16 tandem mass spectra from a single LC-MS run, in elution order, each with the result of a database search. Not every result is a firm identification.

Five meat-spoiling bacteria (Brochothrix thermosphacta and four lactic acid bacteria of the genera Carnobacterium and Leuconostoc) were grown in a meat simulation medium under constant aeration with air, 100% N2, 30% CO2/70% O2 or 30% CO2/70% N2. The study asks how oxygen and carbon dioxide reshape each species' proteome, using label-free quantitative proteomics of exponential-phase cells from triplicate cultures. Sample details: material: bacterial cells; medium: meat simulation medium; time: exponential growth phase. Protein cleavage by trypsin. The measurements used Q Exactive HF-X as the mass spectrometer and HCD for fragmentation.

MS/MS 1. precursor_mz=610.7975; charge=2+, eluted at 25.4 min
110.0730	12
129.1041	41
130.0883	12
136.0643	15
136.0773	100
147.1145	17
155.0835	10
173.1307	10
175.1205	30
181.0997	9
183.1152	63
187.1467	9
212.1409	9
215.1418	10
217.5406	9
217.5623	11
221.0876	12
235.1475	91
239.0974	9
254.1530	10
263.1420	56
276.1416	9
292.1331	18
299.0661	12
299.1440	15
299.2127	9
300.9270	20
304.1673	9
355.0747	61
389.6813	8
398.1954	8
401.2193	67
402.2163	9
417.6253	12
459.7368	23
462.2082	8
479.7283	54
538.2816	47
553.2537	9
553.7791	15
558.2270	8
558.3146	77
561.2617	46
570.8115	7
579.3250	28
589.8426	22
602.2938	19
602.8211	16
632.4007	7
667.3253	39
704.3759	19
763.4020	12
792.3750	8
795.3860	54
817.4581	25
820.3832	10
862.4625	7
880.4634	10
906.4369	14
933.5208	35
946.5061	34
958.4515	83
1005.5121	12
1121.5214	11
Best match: VYYQEHPER
Match confidence: 0.99
Matched peaks: 136.0773 (imm. Y) | 235.1475 (a2) | 958.4515 (y7) | 401.2193 (y3) | 263.1420 (b2) | 479.7283 (y7 2+) | 795.3860 (y6) | 538.2816 (y4) | 561.2617 (y8 2+) | 667.3253 (y5) | 175.1205 (y1) | 292.1331 (int. YQ) | 110.0730 (imm. H) | 1121.5214 (y8) | 820.3832 (b6) | 304.1673 (y2) | 398.1954 (y6 2+) | 389.6813 (y6-NH3 2+) | 792.3750 (a6)

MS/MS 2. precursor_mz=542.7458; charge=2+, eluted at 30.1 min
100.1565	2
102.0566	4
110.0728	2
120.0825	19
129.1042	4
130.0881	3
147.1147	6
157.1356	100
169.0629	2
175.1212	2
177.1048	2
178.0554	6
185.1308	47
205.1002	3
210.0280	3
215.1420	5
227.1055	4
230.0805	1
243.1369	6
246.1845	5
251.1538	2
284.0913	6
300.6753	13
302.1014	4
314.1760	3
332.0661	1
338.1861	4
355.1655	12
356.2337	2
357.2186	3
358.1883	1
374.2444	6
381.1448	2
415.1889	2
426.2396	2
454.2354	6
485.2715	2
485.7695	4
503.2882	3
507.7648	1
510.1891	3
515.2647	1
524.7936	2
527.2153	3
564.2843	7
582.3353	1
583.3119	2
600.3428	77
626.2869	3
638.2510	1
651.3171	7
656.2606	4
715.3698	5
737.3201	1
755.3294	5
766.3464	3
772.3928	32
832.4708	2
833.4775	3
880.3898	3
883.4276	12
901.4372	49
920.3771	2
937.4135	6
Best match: FGNDSPEYR
Match confidence: 0.90
Matched peaks: 120.0825 (imm. F) | 564.2843 (y4) | 651.3171 (y5) | 937.4135 (y8) | 102.0566 (imm. E) | 338.1861 (y2) | 880.3898 (y7) | 205.1002 (b2) | 766.3464 (y6) | 920.3771 (y8-NH3) | 177.1048 (a2) | 175.1212 (y1)
Looks chimeric with: ALEGDPEQVK [z=2] - 147.1147 (y1) | 185.1308 (b2) | 246.1845 (y2) | 314.1760 (b3) | 374.2444 (y3) | 503.2882 (y4) | 600.3428 (y5) | 715.3698 (y6) | 772.3928 (y7) | 901.4372 (y8)

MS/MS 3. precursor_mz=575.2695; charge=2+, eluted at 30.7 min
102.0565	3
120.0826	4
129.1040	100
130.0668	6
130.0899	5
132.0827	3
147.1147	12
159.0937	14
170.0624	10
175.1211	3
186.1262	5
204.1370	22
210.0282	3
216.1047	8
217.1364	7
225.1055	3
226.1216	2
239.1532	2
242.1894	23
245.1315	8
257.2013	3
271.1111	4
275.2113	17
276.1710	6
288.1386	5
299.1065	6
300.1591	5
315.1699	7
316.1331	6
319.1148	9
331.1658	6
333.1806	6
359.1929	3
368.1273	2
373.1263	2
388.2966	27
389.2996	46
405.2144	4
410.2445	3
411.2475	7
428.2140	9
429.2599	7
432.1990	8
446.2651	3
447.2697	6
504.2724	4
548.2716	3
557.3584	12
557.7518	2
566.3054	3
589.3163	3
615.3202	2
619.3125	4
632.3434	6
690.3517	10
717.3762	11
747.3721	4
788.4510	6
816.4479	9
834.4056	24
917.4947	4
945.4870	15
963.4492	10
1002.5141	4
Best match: WESDQVETR
Match confidence: 0.99
Matched peaks: 834.4056 (y7) | 159.0937 (imm. W) | 963.4492 (y8) | 276.1710 (y2) | 632.3434 (y5) | 316.1331 (b2) | 288.1386 (a2) | 747.3721 (y6) | 405.2144 (y3) | 175.1211 (y1) | 102.0565 (imm. E) | 615.3202 (y5-NH3)
Looks chimeric with: VRDFAQVEGK [z=2] - 147.1147 (y1) | 204.1370 (y2) | 333.1806 (y3) | 589.3163 (b5) | 717.3762 (b6) | 816.4479 (b7) | 945.4870 (b8) | 1002.5141 (b9)

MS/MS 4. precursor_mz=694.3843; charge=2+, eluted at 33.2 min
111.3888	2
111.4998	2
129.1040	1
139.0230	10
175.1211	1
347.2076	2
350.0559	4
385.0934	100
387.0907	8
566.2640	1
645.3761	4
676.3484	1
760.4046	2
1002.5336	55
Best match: KVGQVIDESAVDK
Match confidence: 0.60
Matched peaks: 129.1040 (y1-H2O)

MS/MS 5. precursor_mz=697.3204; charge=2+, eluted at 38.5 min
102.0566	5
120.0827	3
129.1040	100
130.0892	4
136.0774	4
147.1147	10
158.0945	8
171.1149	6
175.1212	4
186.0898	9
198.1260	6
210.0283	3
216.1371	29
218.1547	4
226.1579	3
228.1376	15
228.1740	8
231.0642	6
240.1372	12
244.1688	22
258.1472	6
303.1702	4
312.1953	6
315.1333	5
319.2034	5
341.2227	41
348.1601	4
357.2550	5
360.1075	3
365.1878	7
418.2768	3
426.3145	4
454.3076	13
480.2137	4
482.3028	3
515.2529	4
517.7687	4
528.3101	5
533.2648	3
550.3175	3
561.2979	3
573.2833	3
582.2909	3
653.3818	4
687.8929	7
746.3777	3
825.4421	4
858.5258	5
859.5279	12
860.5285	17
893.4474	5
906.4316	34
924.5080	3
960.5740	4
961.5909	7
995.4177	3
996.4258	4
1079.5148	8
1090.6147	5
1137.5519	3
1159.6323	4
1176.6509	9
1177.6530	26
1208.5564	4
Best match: NAEGEFNAGDEIK
Match confidence: 0.90
Matched peaks: 129.1040 (y1-H2O) | 147.1147 (y1) | 186.0898 (b2) | 158.0945 (a2) | 1079.5148 (y10) | 102.0566 (imm. E) | 315.1333 (b3) | 893.4474 (y8) | 1208.5564 (y11) | 130.0892 (y1-NH3) | 120.0827 (imm. F) | 746.3777 (y7) | 561.2979 (y5)
Looks chimeric with: SKSETPVIMVTAK [z=2] - 216.1371 (b2) | 218.1547 (y2) | 303.1702 (b3) | 319.2034 (y3) | 533.2648 (b5) | 858.5258 (y8)

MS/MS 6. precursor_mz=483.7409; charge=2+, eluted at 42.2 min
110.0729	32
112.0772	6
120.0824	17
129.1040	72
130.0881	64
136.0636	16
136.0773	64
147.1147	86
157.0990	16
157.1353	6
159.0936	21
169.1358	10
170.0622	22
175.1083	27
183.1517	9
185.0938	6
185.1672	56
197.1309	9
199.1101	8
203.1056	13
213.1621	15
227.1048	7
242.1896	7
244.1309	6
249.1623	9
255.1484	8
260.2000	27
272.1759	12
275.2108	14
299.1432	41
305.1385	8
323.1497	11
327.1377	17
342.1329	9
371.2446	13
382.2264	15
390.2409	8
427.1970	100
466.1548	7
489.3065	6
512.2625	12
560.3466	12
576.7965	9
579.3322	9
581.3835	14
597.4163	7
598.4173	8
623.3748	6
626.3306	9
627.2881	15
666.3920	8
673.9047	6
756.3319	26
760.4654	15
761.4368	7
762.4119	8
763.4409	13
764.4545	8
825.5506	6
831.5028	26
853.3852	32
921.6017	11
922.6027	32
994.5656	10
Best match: LPEDFSMK
Match confidence: 0.99
Matched peaks: 427.1970 (y7 2+) | 147.1147 (y1) | 129.1040 (y1-H2O) | 130.0881 (y1-NH3) | 853.3852 (y7) | 756.3319 (y6) | 120.0824 (imm. F) | 627.2881 (y5) | 512.2625 (y4) | 183.1517 (a2) | 342.1329 (int. PED) | 305.1385 (y5-H2O 2+)

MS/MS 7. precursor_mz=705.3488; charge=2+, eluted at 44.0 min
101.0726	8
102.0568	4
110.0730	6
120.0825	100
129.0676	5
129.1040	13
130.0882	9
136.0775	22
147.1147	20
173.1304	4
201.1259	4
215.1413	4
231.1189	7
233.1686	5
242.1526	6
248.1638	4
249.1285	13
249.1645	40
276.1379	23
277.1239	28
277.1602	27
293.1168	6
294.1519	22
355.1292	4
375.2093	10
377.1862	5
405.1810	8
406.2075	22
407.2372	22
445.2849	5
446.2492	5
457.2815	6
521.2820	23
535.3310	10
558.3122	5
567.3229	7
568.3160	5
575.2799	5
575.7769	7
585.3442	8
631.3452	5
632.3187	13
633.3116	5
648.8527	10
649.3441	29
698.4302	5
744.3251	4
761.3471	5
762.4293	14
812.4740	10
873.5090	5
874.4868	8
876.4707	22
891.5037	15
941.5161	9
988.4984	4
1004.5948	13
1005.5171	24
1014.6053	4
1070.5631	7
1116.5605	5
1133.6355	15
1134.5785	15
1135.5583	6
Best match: GAFEENIQNLM(+15.99)K
Match confidence: 0.99
Matched peaks: 120.0825 (imm. F) | 649.3441 (y5) | 277.1239 (y2-NH3) | 1005.5171 (y8) | 276.1379 (b3) | 521.2820 (y4) | 407.2372 (y3) | 294.1519 (y2) | 876.4707 (y7) | 147.1147 (y1) | 762.4293 (y6) | 632.3187 (y5-NH3) | 129.1040 (y1-H2O) | 812.4740 (y7-CH4SO) | 941.5161 (y8-CH4SO) | 130.0882 (y1-NH3) | 405.1810 (b4) | 585.3442 (y5-CH4SO) | 101.0726 (a2) | 1070.5631 (y9-CH4SO) | 242.1526 (int. IQ) | 457.2815 (y4-CH4SO) | 377.1862 (a4) | 698.4302 (y6-CH4SO) | 129.0676 (b2) | 988.4984 (y8-NH3) | 744.3251 (b7-NH3) | 102.0568 (imm. E)
Looks chimeric with: LYEIQLDKPYK [z=2] - 277.1602 (b2) | 535.3310 (y4) | 891.5037 (y7) | 1004.5948 (y8) | 1133.6355 (y9)

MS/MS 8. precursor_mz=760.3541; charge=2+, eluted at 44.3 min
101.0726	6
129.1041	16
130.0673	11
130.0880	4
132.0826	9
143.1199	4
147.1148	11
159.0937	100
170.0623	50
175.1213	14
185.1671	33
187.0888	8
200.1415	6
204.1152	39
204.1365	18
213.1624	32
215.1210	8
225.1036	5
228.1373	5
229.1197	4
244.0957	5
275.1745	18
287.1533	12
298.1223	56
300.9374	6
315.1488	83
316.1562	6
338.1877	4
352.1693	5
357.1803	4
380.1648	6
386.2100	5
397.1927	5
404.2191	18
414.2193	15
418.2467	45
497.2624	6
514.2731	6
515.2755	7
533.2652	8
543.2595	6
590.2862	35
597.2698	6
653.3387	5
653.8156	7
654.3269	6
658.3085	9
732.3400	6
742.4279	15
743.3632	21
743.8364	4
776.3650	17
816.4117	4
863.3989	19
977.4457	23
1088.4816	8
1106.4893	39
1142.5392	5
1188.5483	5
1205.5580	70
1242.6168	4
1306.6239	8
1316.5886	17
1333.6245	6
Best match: WQVENSWGEEAGK
Match confidence: 0.99
Matched peaks: 159.0937 (imm. W) | 315.1488 (b2) | 1205.5580 (y11) | 298.1223 (b2-NH3) | 1106.4893 (y10) | 590.2862 (y6) | 977.4457 (y9) | 863.3989 (y8) | 404.2191 (y4) | 275.1745 (y3) | 204.1365 (y2) | 776.3650 (y7) | 1316.5886 (y12-NH3) | 129.1041 (y1-H2O) | 414.2193 (b3) | 287.1533 (a2) | 147.1148 (y1) | 658.3085 (y12-H2O 2+) | 533.2652 (y5) | 1088.4816 (y10-H2O) | 1333.6245 (y12) | 200.1415 (int. QV-CO) | 101.0726 (imm. Q) | 543.2595 (b4) | 228.1373 (int. QV) | 386.2100 (y4-H2O) | 397.1927 (b3-NH3) | 244.0957 (int. EN) | 229.1197 (int. VE) | 130.0880 (y1-NH3) | 357.1803 (int. QVE)

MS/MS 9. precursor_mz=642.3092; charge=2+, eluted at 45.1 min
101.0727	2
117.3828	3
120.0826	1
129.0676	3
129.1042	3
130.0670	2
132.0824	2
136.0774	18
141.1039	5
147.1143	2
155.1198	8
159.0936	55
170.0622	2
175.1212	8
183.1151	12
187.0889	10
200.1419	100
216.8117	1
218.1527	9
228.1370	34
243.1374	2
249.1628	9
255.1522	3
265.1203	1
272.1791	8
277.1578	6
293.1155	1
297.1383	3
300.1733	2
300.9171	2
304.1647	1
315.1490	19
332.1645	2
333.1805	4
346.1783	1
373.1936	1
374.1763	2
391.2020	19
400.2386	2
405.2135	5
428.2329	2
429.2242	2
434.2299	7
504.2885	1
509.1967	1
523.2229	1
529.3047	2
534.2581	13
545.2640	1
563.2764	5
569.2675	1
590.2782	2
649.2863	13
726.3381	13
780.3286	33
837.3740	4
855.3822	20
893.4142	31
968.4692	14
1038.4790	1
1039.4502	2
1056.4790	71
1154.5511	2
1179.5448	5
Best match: NIYLMDETER
Match confidence: 0.99
Matched peaks: 200.1419 (a2) | 1056.4790 (y8) | 228.1370 (b2) | 780.3286 (y6) | 893.4142 (y7) | 391.2020 (b3) | 136.0774 (imm. Y) | 534.2581 (y4) | 649.2863 (y5) | 249.1628 (int. IY-CO) | 175.1212 (y1) | 277.1578 (int. IY) | 405.2135 (y3) | 374.1763 (b3-NH3) | 1039.4502 (y8-NH3) | 373.1936 (b3-H2O) | 304.1647 (y2) | 504.2885 (b4)

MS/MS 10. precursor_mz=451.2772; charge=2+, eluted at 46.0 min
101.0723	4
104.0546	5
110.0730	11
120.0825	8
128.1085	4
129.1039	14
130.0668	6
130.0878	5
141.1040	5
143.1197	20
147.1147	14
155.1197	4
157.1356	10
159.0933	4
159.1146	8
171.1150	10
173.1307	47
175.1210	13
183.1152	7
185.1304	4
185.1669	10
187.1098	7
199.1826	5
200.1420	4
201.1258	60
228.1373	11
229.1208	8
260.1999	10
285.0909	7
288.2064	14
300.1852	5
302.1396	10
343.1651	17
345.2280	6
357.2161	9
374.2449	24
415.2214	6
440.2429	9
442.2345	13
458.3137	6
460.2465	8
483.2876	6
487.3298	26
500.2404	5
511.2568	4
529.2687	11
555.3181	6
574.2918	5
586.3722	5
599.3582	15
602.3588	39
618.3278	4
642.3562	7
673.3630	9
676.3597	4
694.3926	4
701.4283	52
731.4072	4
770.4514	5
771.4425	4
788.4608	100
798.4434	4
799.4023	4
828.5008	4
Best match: ISVDINIK
Match confidence: 0.99
Matched peaks: 788.4608 (y7) | 201.1258 (b2) | 701.4283 (y6) | 173.1307 (a2) | 602.3588 (y5) | 487.3298 (y4) | 374.2449 (y3) | 343.1651 (int. DIN) | 147.1147 (y1) | 129.1039 (y1-H2O) | 442.2345 (int. VDIN) | 228.1373 (int. IN) | 260.1999 (y2) | 302.1396 (int. SVD) | 357.2161 (y3-NH3) | 159.1146 (int. SV-CO) | 229.1208 (int. DI) | 183.1152 (b2-H2O) | 642.3562 (b6) | 187.1098 (int. SV) | 415.2214 (b4) | 770.4514 (y7-H2O) | 130.0878 (y1-NH3) | 200.1420 (int. IN-CO)
Looks chimeric with: APFAHELQIAVR [z=3] - 175.1210 (y1) | 345.2280 (y3) | 458.3137 (y4) | 586.3722 (y5) | 828.5008 (y7)

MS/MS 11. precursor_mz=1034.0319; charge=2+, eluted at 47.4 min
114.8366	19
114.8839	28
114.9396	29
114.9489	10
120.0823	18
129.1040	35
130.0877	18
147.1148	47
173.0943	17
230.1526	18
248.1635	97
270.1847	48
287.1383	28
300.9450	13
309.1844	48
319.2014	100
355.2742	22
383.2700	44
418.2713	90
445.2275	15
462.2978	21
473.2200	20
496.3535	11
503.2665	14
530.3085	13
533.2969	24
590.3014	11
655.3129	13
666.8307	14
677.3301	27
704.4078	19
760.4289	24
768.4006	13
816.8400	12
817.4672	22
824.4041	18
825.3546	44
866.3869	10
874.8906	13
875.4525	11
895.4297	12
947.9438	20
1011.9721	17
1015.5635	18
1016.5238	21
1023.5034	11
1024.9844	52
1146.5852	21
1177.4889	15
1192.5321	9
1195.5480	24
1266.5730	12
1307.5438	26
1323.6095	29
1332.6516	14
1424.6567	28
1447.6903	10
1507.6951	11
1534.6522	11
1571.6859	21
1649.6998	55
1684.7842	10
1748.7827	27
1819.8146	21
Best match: IGVIIM(+15.99)TGAGDQAFSSGGNQK
Match confidence: 0.90
Matched peaks: 270.1847 (b3) | 147.1148 (y1) | 383.2700 (b4) | 129.1040 (y1-H2O) | 1323.6095 (y14) | 287.1383 (int. TGAG) | 1424.6567 (y15) | 677.3301 (y7) | 1195.5480 (y12) | 355.2742 (a4) | 1571.6859 (y16) | 120.0823 (imm. F) | 824.4041 (y8) | 130.0877 (y1-NH3) | 503.2665 (y5) | 895.4297 (y9) | 1266.5730 (y13) | 590.3014 (y6) | 1507.6951 (y16-CH4SO) | 1023.5034 (y10) | 496.3535 (b5) | 1684.7842 (y17)

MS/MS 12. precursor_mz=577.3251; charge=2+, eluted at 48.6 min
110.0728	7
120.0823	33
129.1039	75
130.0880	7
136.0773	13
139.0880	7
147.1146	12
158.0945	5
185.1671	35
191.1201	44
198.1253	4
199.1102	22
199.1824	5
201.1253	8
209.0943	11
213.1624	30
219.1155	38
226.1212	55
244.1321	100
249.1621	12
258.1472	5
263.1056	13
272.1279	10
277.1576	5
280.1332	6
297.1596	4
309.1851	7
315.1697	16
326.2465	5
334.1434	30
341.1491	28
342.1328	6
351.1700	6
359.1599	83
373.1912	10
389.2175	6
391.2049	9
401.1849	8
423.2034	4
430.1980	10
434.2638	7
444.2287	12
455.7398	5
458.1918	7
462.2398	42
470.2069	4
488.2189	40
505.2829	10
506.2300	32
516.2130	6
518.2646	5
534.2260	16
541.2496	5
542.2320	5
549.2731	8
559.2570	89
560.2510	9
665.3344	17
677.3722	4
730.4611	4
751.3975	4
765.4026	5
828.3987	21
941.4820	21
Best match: VLLYFENQK
Match confidence: 0.99
Matched peaks: 129.1039 (y1-H2O) | 462.2398 (y7-H2O 2+) | 185.1671 (a2) | 120.0823 (imm. F) | 213.1624 (b2) | 941.4820 (y7) | 828.3987 (y6) | 665.3344 (y5) | 136.0773 (imm. Y) | 147.1146 (y1) | 130.0880 (y1-NH3) | 389.2175 (y3) | 518.2646 (y4) | 326.2465 (b3) | 258.1472 (y2-NH3)

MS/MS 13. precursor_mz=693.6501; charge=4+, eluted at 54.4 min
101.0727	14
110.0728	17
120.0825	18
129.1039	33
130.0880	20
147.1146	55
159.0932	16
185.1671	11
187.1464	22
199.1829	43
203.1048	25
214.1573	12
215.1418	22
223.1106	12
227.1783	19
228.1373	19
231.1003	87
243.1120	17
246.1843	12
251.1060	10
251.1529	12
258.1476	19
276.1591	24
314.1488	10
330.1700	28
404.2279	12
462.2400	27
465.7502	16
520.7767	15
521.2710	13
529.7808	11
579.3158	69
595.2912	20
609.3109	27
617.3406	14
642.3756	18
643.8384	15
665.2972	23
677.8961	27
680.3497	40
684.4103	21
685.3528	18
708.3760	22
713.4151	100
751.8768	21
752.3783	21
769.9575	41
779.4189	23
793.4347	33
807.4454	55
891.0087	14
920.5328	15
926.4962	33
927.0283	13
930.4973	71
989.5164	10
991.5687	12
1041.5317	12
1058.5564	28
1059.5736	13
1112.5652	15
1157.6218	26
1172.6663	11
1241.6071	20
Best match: IHELSNLLANQIAAGEVIERPASVVK
Match confidence: 0.90
Matched peaks: 713.4151 (y14 2+) | 807.4454 (b7) | 147.1146 (y1) | 769.9575 (y15 2+) | 129.1039 (y1-H2O) | 330.1700 (int. ELS) | 677.8961 (y13 2+) | 130.0880 (y1-NH3) | 258.1476 (int. ASV) | 642.3756 (y12 2+) | 110.0728 (imm. H) | 920.5328 (b8) | 101.0727 (imm. Q) | 891.0087 (y17 2+) | 617.3406 (b11 2+) | 404.2279 (b7 2+) | 991.5687 (b9) | 251.1529 (b2) | 246.1843 (y2) | 314.1488 (int. ANQ)

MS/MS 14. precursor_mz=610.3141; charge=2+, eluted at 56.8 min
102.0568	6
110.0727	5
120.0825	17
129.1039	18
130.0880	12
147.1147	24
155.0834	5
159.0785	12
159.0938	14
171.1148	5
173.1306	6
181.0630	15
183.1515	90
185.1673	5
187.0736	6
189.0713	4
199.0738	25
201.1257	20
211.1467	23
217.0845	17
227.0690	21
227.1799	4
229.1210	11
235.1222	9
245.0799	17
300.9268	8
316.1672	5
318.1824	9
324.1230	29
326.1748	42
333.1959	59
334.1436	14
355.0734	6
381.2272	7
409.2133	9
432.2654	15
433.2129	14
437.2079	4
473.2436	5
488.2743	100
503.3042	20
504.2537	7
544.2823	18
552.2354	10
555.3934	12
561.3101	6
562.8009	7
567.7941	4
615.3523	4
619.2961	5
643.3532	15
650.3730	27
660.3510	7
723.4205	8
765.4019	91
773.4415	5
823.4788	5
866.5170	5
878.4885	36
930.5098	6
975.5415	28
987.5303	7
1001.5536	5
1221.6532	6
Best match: EDPIDFAVWK
Match confidence: 0.99
Matched peaks: 488.2743 (y8 2+) | 765.4019 (y6) | 183.1515 (int. PI-CO) | 333.1959 (y2) | 326.1748 (int. DPI) | 878.4885 (y7) | 324.1230 (b3-H2O) | 975.5415 (y8) | 650.3730 (y5) | 147.1147 (y1) | 211.1467 (int. PI) | 227.0690 (b2-H2O) | 201.1257 (int. ID-CO) | 503.3042 (y4) | 129.1039 (y1-H2O) | 544.2823 (int. PIDFA) | 120.0825 (imm. F) | 217.0845 (a2) | 245.0799 (b2) | 432.2654 (y3) | 643.3532 (int. PIDFAV) | 334.1436 (int. DFA) | 159.0938 (imm. W) | 433.2129 (int. DFAV) | 130.0880 (y1-NH3) | 229.1210 (int. ID) | 552.2354 (b5-H2O) | 318.1824 (int. FAV) | 102.0568 (a1) | 316.1672 (y2-NH3) | 171.1148 (int. AV) | 473.2436 (int. PIDF) | 437.2079 (b4-H2O)

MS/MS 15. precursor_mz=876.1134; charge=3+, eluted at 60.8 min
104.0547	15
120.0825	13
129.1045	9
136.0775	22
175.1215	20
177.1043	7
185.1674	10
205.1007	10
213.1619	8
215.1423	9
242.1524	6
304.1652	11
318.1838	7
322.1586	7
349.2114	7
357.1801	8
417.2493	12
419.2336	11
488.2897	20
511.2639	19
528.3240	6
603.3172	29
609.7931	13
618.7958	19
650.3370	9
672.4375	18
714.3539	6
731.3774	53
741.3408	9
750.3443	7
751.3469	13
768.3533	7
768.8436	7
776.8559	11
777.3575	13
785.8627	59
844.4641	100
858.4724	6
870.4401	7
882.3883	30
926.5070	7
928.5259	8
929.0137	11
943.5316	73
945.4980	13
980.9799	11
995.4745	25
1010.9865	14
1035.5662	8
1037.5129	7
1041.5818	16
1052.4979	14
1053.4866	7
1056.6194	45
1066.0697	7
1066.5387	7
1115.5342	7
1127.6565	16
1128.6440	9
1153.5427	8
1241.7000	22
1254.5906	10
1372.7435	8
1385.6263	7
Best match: SRADYTGMLGTTMNALVLQDALER
Match confidence: 0.99
Matched peaks: 844.4641 (y7) | 943.5316 (y8) | 785.8627 (b15 2+) | 731.3774 (y6) | 1056.6194 (y9) | 882.3883 (b8) | 603.3172 (y5) | 995.4745 (b9) | 1241.7000 (y11) | 136.0775 (imm. Y) | 175.1215 (y1) | 488.2897 (y4) | 618.7958 (b12-H2O 2+) | 1127.6565 (y10) | 104.0547 (imm. M) | 1052.4979 (b10) | 751.3469 (b7) | 777.3575 (b15-H2O 2+ isotope) | 417.2493 (y3) | 776.8559 (b15-H2O 2+) | 304.1652 (y2) | 185.1674 (int. LV-CO) | 1254.5906 (b12) | 741.3408 (b14-H2O 2+) | 213.1619 (int. LV) | 357.1801 (int. LQD) | 1372.7435 (y12) | 1153.5427 (b11) | 750.3443 (b14 2+) | 926.5070 (y8-NH3) | 1385.6263 (b13) | 870.4401 (p-NH3 3+) | 714.3539 (y6-NH3) | 242.1524 (int. LQ)

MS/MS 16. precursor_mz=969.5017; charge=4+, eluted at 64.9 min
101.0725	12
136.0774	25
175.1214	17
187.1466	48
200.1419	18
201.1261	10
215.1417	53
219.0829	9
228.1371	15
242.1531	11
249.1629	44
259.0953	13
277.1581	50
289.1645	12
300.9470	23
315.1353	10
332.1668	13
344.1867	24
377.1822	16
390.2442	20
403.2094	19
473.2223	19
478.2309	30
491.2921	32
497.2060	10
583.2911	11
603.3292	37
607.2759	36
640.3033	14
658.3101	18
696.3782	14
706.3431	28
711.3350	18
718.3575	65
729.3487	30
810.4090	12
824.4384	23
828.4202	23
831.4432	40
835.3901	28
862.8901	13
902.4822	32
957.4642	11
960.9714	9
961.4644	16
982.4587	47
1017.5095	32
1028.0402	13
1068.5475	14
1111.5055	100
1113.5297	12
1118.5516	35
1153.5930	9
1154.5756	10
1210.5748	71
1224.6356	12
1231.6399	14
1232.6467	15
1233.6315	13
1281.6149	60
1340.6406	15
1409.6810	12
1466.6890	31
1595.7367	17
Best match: YLLTPEIFEELENTQPGKGNEIQLTDAIDSLNNR
Match confidence: 0.90
Matched peaks: 718.3575 (y6) | 277.1581 (b2) | 249.1629 (a2) | 831.4432 (y7) | 603.3292 (y5) | 1118.5516 (y10) | 902.4822 (y8) | 1017.5095 (y9) | 491.2921 (b4) | 136.0774 (imm. Y) | 390.2442 (b3) | 403.2094 (y3) | 175.1214 (y1) | 1232.6467 (y11 isotope) | 1231.6399 (y11) | 1028.0402 (y19 2+) | 101.0725 (imm. Q) | 289.1645 (y2) | 583.2911 (int. PGKGNE)
Looks chimeric with: TLEEGQAVEFEVETSDR [z=2] - 215.1417 (b2) | 344.1867 (b3) | 377.1822 (y3) | 478.2309 (y4) | 607.2759 (y5) | 658.3101 (b6) | 706.3431 (y6) | 729.3487 (b7) | 828.4202 (b8) | 835.3901 (y7) | 957.4642 (b9) | 982.4587 (y8) | 1111.5055 (y9) | 1210.5748 (y10) | 1281.6149 (y11) | 1409.6810 (y12) | 1466.6890 (y13) | 1595.7367 (y14)